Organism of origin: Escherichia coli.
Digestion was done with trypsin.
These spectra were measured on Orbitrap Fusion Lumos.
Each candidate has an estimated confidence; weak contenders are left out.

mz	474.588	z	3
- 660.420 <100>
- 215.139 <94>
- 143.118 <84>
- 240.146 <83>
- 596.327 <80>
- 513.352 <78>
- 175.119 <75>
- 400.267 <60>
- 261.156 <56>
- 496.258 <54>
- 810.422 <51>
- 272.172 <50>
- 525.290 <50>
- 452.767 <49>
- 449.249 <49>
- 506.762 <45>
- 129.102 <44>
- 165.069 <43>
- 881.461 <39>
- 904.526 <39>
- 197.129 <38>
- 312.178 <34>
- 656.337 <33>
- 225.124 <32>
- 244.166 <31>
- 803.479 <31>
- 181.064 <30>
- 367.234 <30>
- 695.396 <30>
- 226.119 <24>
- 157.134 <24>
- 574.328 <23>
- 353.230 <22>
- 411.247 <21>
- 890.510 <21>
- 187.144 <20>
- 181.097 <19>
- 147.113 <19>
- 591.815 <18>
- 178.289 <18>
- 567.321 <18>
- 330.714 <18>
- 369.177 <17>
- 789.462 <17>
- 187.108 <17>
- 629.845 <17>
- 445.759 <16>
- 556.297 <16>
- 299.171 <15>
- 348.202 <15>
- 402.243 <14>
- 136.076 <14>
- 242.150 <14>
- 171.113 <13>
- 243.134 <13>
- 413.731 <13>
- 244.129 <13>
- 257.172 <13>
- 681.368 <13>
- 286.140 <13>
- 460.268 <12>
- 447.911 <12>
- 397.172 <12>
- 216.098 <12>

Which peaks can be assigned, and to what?
175.119,y1
312.178,y2
411.247,y3
525.290,y4
596.327,y5
695.396,y6
348.202,y6^2+
810.422,y7
881.461,y8
243.134,b2
496.258,y9-18^2+
225.124,b2-18
215.139,a2
286.140,internal ADV
299.171,internal GIQ

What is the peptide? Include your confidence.
ELGIQADVANVHR, probability 99%

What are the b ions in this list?
b2.